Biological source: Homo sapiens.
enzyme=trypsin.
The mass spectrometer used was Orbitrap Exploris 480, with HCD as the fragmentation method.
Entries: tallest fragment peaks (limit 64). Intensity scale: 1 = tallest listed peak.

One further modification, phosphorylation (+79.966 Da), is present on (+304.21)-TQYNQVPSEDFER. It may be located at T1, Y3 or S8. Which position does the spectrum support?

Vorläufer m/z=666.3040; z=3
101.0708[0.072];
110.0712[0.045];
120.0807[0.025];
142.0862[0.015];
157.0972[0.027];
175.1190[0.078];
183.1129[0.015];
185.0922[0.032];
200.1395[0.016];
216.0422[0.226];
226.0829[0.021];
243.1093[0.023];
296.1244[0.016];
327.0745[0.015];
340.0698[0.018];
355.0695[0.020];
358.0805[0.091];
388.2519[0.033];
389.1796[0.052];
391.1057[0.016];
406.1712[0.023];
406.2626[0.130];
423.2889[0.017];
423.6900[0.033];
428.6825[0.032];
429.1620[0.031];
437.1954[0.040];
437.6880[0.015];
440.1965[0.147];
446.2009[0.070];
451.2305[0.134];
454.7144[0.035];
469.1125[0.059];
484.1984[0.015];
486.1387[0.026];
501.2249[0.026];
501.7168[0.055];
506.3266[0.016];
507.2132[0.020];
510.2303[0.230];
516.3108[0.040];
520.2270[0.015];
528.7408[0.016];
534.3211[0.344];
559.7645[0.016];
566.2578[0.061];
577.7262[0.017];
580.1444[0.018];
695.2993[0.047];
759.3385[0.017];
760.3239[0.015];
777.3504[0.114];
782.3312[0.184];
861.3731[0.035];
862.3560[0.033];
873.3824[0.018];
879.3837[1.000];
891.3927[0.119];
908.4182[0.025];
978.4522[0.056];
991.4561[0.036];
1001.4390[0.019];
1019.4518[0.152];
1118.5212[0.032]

site: Y3 | peptide: (+304.21)-TQY(+79.97)NQVPSEDFER. Agreement with b1+ at 406.2626 and b2+ at 534.3211 is found for Y3 but not for T1. Judged by y6+ at 782.3312, y7+ at 879.3837 and b5+ at 1019.4518, the fit is to Y3 and not to S8.

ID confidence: near certain
Matched peaks: 175.12 y1+, 451.23 y3+, 566.26 y4+, 695.30 y5+, 782.33 y6+, 879.38 y7+, 440.20 y7++, 978.45 y8+, 406.26 b1+, 534.32 b2+, 777.35 b3+, 891.39 b4+, 1019.45 b5+, 1118.52 b6+, 861.37 y7-H2O+, 862.36 y7-NH3+, 516.31 b2-H2O+, 759.34 b3-H2O+, 760.32 b3-NH3+, 873.38 b4-H2O+, 1001.44 b5-H2O+, 506.33 a2+, 991.46 a5+, 157.10 internal PS-CO, 185.09 internal PS, 243.11 internal NQ, 358.08 internal Y(+79.97)N, 429.16 internal PSED, 486.14 internal QY(+79.97)N, 101.07 imm. Q, 120.08 imm. F, 216.04 imm. Y(ph)